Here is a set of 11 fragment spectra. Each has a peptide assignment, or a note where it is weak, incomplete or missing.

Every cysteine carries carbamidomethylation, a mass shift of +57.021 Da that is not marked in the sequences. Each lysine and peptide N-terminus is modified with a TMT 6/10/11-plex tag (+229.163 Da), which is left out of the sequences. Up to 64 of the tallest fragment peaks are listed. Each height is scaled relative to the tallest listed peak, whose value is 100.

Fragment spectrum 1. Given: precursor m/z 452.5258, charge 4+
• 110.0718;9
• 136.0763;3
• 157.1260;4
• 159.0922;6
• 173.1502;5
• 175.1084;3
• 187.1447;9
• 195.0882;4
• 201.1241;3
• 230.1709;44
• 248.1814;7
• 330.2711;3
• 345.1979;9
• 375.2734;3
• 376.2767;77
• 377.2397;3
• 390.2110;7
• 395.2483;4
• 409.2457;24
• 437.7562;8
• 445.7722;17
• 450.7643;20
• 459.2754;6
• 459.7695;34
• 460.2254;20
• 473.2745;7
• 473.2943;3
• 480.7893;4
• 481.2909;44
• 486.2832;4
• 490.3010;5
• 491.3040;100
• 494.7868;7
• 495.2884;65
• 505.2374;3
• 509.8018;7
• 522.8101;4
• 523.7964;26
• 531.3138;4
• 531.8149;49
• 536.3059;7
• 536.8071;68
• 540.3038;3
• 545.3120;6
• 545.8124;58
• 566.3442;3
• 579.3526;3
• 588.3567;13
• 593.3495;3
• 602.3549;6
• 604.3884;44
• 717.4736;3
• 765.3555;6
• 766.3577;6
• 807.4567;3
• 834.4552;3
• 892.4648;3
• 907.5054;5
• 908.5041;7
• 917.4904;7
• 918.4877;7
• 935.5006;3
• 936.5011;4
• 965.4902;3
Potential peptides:
1. DN(deam)KTATILDK, probability 99%
Modifications: deamidation on N2
Bonds covered: 9 of 9
Organism: Mus musculus
Fragment annotation:
491.3040 → y2
376.2767 → y1
536.8071 → b6-H2O^2+
495.2884 → b5^2+
545.8124 → b6^2+
230.1709 → intact tag
604.3884 → y3
459.7695 → b4^2+
409.2457 → b3^2+
460.2254 → b2
450.7643 → b4-H2O^2+
345.1979 → b1
602.3549 → b7^2+
486.2832 → b5-H2O^2+
593.3495 → b7-H2O^2+
473.2943 → y2-H2O
717.4736 → y4

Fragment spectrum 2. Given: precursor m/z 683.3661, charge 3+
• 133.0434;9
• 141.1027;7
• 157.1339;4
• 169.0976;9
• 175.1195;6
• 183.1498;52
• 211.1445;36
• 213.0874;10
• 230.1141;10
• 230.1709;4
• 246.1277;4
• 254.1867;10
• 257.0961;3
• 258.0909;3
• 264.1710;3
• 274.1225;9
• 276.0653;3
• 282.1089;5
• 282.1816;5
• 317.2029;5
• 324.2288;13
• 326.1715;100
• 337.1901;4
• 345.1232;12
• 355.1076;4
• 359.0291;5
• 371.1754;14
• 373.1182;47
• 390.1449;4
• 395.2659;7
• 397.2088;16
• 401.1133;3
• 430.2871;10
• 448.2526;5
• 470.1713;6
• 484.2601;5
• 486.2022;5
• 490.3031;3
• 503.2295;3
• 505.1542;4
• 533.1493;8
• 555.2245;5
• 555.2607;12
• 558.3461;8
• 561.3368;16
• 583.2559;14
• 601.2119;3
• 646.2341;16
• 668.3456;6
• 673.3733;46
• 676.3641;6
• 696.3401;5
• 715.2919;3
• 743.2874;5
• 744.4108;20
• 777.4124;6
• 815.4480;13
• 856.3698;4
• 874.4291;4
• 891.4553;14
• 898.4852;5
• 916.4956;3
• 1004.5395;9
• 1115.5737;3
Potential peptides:
1. SLQDAATQLNTN(deam)LSSVR, probability 99%
Modifications: deamidation on N12
Bonds covered: 14 of 16
Organism: Mus musculus
Fragment annotation:
673.3733 → b4
744.4108 → b5
561.3368 → y5
891.4553 → y8
815.4480 → b6
430.2871 → b2
1004.5395 → y9
558.3461 → b3
175.1195 → y1
676.3641 → y6
777.4124 → y7
448.2526 → y4
898.4852 → b7-H2O
317.2029 → b1
874.4291 → y8-NH3
230.1709 → intact tag
916.4956 → b7
1115.5737 → y10-NH3

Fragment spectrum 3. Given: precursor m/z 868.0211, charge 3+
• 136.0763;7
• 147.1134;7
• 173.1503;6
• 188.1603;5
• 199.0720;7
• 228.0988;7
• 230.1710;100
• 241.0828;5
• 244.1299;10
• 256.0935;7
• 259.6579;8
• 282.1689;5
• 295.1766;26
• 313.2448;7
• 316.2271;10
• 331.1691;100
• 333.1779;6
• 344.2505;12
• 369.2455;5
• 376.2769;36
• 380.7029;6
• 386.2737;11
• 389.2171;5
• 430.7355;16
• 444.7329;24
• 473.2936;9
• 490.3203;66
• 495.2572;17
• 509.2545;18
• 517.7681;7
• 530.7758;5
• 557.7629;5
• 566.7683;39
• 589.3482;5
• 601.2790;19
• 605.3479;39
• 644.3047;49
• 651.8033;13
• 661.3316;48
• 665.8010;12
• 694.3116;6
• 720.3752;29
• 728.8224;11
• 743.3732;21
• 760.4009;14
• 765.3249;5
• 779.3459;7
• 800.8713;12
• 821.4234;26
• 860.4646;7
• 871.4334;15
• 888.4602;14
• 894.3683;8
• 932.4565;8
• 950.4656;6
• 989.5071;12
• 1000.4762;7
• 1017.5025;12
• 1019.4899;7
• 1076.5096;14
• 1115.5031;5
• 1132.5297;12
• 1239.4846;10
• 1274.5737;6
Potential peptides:
1. RCDVQEDS(ph)EGS(ph)ETDDNK, probability 99%
Modifications: phosphorylation on S8 and phosphorylation on S11
Bonds covered: 12 of 16
Organism: Mus musculus
Fragment annotation:
230.1710 → intact tag
331.1691 → b3^2+
490.3203 → y2
644.3047 → b3-NH3
661.3316 → b3
566.7683 → b7^2+
605.3479 → y3
376.2769 → y1
720.3752 → y4
821.4234 → y5
444.7329 → b5^2+
743.3732 → b4-NH3
601.2790 → b8-H3PO4^2+
509.2545 → b6^2+
871.4334 → b5-NH3
888.4602 → b5
1076.5096 → y8-H3PO4
760.4009 → b4
1132.5297 → b7
989.5071 → a6
1017.5025 → b6
665.8010 → b9-H3PO4^2+
386.2737 → b1
473.2936 → y2-NH3
932.4565 → y6-H2O
1019.4899 → y7-H3PO4
860.4646 → a5
1000.4762 → b6-NH3
380.7029 → b4^2+
950.4656 → y6
694.3116 → b10-H3PO4^2+
1115.5031 → b7-NH3
557.7629 → b7-H2O^2+

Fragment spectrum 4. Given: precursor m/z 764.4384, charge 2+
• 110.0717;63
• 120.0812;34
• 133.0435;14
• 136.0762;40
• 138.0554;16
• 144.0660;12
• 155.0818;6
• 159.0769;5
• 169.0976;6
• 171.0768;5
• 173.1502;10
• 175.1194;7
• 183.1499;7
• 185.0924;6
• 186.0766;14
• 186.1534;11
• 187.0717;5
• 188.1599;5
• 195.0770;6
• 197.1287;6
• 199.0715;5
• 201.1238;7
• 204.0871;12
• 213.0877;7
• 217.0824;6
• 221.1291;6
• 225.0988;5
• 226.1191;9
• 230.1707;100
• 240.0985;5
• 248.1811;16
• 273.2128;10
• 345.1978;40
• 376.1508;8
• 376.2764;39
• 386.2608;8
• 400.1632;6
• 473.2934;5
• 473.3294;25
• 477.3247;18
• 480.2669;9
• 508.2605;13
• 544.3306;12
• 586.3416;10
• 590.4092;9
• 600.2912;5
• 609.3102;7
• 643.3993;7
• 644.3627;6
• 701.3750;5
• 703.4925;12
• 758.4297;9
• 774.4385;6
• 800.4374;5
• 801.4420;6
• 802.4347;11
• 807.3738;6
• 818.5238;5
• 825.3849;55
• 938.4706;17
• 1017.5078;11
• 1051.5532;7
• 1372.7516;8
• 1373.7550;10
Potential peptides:
1. N(deam)YTTDLLTK, probability 99%
Modifications: deamidation on N1
Bonds covered: 8 of 8
Organism: Mus musculus
Fragment annotation:
230.1707 → intact tag
825.3849 → b5
136.0762 → immonium Y
345.1978 → b1
376.2764 → y1
477.3247 → y2
938.4706 → b6
508.2605 → b2
703.4925 → y4
480.2669 → a2
590.4092 → y3
1051.5532 → b7
609.3102 → b3
807.3738 → b5-H2O
818.5238 → y5

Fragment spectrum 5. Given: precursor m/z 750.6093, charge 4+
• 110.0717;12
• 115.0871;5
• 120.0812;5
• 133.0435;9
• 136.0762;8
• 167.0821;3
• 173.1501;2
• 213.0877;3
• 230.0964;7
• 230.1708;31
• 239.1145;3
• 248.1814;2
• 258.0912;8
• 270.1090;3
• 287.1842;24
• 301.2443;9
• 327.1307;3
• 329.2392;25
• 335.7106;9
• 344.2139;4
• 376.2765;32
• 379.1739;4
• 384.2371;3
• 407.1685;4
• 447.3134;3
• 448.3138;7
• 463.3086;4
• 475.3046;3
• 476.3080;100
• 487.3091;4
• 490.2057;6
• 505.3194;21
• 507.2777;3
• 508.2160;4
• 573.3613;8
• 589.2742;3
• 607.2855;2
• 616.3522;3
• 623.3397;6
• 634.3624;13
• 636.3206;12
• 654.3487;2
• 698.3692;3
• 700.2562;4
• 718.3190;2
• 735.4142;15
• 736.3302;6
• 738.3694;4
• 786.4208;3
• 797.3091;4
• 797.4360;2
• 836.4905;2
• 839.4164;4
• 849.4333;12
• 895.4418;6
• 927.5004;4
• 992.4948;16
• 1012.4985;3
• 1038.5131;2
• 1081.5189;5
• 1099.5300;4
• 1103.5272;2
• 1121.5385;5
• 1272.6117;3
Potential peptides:
1. VFPPPCCANPGN(deam)HTVEPCTEEK, probability 85%
2. VFPPPCCAN(deam)PGNHTVEPCTEEK, probability 15%
The fragments leave the site open.
Modifications: deamidation on N12
Bonds covered: 12 of 21
Organism: Mus musculus
Fragment annotation (top candidate):
476.3080 → b2
376.2765 → y1
230.1708 → intact tag
329.2392 → b1
505.3194 → y2
992.4948 → y6
735.4142 → y4
634.3624 → y3
110.0717 → immonium H
301.2443 → a1
133.0435 → immonium C(cam)
573.3613 → b3
258.0912 → internal PC
448.3138 → a2
230.0964 → internal PC-CO
895.4418 → y5
120.0812 → immonium F
1121.5385 → y7
407.1685 → internal PGN(deam)H
487.3091 → y2-H2O
927.5004 → b6
700.2562 → internal PPCCAN
508.2160 → internal PGN(deam)HT
270.1090 → internal PGN(deam)
616.3522 → y3-H2O
1272.6117 → b9
239.1145 → internal HT
1103.5272 → y7-H2O
607.2855 → internal PGN(deam)HTV

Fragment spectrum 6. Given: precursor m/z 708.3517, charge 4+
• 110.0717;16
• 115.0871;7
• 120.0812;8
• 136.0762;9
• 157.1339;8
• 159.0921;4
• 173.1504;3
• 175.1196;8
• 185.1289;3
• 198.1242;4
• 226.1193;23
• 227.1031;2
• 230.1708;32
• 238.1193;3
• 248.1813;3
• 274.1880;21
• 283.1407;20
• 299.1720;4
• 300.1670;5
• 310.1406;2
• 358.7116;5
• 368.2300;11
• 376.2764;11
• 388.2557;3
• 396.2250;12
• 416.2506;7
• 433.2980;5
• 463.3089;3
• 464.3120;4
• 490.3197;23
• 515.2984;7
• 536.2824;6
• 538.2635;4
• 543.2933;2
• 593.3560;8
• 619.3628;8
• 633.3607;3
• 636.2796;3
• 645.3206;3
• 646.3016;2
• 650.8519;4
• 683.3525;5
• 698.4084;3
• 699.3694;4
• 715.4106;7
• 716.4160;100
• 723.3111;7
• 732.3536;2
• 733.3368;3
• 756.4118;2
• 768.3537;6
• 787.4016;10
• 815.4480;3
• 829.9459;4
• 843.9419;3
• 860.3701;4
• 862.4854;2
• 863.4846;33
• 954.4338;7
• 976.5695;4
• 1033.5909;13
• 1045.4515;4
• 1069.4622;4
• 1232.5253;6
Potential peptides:
1. WPADKEN(deam)DTGIVGQHSSCDVR, probability 99%
Modifications: deamidation on N7
Bonds covered: 11 of 20
Organism: Mus musculus
Fragment annotation:
230.1708 → intact tag
274.1880 → y2
110.0717 → immonium H
787.4016 → b10^2+
175.1196 → y1
723.3111 → y6
416.2506 → b1
699.3694 → b4
159.0921 → immonium W
650.8519 → b7^2+
860.3701 → y7
1045.4515 → y9
843.9419 → b11^2+
636.2796 → y5
388.2557 → a1

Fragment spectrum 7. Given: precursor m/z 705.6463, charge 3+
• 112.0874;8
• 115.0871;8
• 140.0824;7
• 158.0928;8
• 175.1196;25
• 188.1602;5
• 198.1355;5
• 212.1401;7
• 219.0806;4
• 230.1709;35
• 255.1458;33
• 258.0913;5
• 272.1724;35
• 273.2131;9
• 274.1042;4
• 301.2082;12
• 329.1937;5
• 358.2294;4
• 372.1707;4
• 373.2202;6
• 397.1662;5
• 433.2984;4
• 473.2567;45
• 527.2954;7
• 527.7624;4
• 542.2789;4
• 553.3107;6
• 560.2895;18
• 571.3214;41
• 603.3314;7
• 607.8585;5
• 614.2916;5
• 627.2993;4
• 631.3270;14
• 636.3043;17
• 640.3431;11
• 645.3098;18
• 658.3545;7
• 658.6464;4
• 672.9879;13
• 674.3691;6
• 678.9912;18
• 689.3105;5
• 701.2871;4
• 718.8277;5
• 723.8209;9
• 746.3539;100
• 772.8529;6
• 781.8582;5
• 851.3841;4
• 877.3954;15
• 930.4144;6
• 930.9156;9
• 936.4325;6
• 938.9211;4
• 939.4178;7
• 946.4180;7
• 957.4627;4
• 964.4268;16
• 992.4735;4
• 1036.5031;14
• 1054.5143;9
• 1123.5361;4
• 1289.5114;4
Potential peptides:
1. AGDSADMSPCRS(ph)PTTPR, probability 55%
2. AGDSADMS(ph)PCRSPTTPR, probability 40%
The fragments leave the site open.
Organism: Mus musculus
Fragment annotation (top candidate):
746.3539 → b6
473.2567 → b3
571.3214 → y5
272.1724 → y2
230.1709 → intact tag
255.1458 → y2-NH3
175.1196 → y1
560.2895 → b4
636.3043 → y11-H3PO4^2+
964.4268 → b8
877.3954 → b7
631.3270 → b5
672.9879 → precursor-H3PO4^3+
301.2082 → b1
640.3431 → y6-H3PO4
723.8209 → b12-H3PO4^2+
273.2131 → a1
158.0928 → y1-NH3
112.0874 → immonium R-NH3
603.3314 → a5
946.4180 → b8-H2O
936.4325 → a8
373.2202 → y3
772.8529 → y14-H3PO4^2+
553.3107 → y5-H2O
258.0913 → internal PC
689.3105 → b11^2+
542.2789 → b4-H2O
274.1042 → internal DSA
358.2294 → b2
219.0806 → internal MS

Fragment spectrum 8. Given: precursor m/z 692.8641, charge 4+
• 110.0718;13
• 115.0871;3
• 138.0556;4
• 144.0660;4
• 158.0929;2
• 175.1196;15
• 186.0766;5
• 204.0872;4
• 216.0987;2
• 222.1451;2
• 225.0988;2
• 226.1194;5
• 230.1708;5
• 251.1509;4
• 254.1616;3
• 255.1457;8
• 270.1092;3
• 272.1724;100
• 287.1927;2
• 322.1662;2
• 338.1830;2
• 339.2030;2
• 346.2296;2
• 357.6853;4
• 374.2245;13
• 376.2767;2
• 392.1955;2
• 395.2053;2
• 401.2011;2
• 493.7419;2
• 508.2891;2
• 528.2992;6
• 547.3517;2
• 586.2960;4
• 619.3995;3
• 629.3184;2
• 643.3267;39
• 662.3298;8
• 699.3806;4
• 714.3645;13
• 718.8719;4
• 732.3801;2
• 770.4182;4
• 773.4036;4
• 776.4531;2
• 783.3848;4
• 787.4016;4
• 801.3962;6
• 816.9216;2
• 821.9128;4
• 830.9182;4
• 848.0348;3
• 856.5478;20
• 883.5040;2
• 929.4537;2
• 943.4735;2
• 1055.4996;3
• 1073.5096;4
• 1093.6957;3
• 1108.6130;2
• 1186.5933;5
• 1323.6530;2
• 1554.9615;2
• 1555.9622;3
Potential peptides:
1. GSPGN(deam)ASQGSIHLHSPQLALQADPR, probability 99%
Modifications: deamidation on N5
Bonds covered: 19 of 24
Organism: Mus musculus
Fragment annotation:
272.1724 → y2
643.3267 → b5
175.1196 → y1
110.0718 → immonium H
374.2245 → b2
714.3645 → b6
255.1457 → y2-NH3
662.3298 → b12^2+
528.2992 → b4
801.3962 → b7
226.1194 → internal PQ
1186.5933 → b11
230.1708 → intact tag
1073.5096 → b10
251.1509 → internal IH
770.4182 → y7
699.3806 → y6
830.9182 → b15^2+
773.4036 → a7
586.2960 → y5
783.3848 → b7-H2O
821.9128 → b15-H2O^2+
718.8719 → b13^2+
787.4016 → b14^2+
270.1092 → internal PGN(deam)
254.1616 → y2-H2O
1055.4996 → b10-H2O
629.3184 → b17^3+
883.5040 → y8
929.4537 → b8
1108.6130 → y10
225.0988 → internal HS
395.2053 → internal GSIH
158.0929 → y1-NH3
339.2030 → internal PQL
338.1830 → internal SIH
287.1927 → b1
346.2296 → a2
943.4735 → b17^2+
1323.6530 → b12
216.0987 → internal SQ

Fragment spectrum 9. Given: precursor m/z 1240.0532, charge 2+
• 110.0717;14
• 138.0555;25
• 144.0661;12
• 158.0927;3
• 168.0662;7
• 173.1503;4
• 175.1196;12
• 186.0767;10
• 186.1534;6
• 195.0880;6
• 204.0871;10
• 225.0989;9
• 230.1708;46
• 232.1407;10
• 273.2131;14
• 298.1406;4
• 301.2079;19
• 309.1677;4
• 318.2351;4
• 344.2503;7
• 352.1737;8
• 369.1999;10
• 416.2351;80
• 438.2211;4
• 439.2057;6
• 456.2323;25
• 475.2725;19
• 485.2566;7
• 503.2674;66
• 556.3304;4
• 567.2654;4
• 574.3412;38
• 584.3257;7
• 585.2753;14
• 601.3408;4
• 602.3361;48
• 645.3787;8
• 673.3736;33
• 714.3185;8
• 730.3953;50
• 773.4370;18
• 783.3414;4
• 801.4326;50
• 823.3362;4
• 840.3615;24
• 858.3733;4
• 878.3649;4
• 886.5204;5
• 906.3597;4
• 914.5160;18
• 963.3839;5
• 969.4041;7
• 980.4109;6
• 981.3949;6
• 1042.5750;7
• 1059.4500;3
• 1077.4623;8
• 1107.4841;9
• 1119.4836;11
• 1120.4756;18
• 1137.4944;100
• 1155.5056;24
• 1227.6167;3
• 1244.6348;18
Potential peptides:
1. ADSVAGAIQSDPAEGS(ph)Q(deam)ESHGR, probability 98%
Modifications: phosphorylation on S16 and deamidation on Q17
Bonds covered: 16 of 21
Organism: Mus musculus
Fragment annotation:
1137.4944 → y11-H3PO4
416.2351 → b2
503.2674 → b3
801.4326 → b7
730.3953 → b6
602.3361 → b4
230.1708 → intact tag
574.3412 → a4
673.3736 → b5
456.2323 → y4
840.3615 → y8-H3PO4
475.2725 → a3
301.2079 → b1
1244.6348 → b11
773.4370 → a7
914.5160 → b8
110.0717 → immonium H
273.2131 → a1
585.2753 → y5
175.1196 → y1
232.1407 → y2
369.1999 → y3
225.0989 → internal SH
352.1737 → y3-NH3
714.3185 → y6
645.3787 → a5
969.4041 → y9-H3PO4
584.3257 → b4-H2O
1042.5750 → b9
485.2566 → b3-H2O
980.4109 → y19-NH3^2+
195.0880 → internal HG
439.2057 → y4-NH3
886.5204 → a8
298.1406 → internal PAE
438.2211 → y4-H2O
567.2654 → y5-H2O
783.3414 → y7-H3PO4
1227.6167 → b11-NH3
158.0927 → y1-NH3

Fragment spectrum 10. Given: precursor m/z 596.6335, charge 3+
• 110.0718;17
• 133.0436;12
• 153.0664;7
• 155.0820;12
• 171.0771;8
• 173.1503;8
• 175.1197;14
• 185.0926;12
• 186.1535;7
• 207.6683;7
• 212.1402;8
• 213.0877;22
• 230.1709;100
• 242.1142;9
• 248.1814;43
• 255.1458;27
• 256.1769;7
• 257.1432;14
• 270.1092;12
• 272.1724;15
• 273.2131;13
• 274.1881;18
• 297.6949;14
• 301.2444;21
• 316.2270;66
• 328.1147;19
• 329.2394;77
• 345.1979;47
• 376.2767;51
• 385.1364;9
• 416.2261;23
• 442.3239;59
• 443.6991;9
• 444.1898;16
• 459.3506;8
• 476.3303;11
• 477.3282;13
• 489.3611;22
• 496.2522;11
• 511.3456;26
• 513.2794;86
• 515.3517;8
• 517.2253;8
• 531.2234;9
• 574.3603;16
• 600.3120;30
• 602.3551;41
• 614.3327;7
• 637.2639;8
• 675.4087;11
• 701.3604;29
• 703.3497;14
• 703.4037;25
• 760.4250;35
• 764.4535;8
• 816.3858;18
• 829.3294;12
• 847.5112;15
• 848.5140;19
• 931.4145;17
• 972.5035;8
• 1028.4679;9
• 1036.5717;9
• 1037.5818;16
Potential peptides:
1. VICTGPN(deam)DTSPGSPR, probability 99%
Modifications: deamidation on N7
Bonds covered: 13 of 14
Organism: Mus musculus
Fragment annotation:
230.1709 → intact tag
513.2794 → y5
329.2394 → b1
442.3239 → b2
602.3551 → b3
760.4250 → b5
600.3120 → y6
701.3604 → y7
255.1458 → y2-NH3
703.4037 → b4
416.2261 → y4
213.0877 → internal PN(deam)
301.2444 → a1
328.1147 → internal PN(deam)D
816.3858 → y8
931.4145 → y9
574.3603 → a3
272.1724 → y2
257.1432 → y5^2+
175.1197 → y1
185.0926 → internal SP
155.0820 → internal GP
270.1092 → internal GPN(deam)
133.0436 → immonium C(cam)
675.4087 → a4
496.2522 → y5-NH3
1028.4679 → y10
385.1364 → internal GPN(deam)D
242.1142 → internal SPG
972.5035 → b7

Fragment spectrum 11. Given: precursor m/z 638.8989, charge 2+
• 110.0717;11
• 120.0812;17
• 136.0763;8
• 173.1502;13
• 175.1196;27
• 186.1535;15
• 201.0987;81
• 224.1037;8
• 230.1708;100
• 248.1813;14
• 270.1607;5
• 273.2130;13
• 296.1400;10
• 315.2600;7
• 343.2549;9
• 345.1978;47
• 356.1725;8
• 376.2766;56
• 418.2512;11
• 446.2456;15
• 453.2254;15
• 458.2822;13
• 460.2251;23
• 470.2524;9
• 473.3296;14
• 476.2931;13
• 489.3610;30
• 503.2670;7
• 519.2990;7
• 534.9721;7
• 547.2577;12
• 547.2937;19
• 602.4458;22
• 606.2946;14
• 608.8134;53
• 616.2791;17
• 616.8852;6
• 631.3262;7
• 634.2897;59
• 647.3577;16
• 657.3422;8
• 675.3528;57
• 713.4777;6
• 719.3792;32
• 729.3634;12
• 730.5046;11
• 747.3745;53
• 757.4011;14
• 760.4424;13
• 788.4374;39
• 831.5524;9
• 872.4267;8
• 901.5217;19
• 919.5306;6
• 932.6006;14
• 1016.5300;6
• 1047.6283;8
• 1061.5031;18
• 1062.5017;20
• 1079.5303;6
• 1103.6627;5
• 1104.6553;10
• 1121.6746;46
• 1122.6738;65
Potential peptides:
1. N(deam)TTQLLK, probability 99%
Modifications: deamidation on N1
Bonds covered: 6 of 6
Fragment annotation:
230.1708 → intact tag
675.3528 → b4
376.2766 → y1
345.1978 → b1
788.4374 → b5
489.3610 → y2
602.4458 → y3
547.2937 → b3
901.5217 → b6
647.3577 → a4
446.2456 → b2
932.6006 → y6
760.4424 → a5
418.2512 → a2
730.5046 → y4
831.5524 → y5
657.3422 → b4-H2O
519.2990 → a3
713.4777 → y4-NH3

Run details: The sample is from Mus musculus.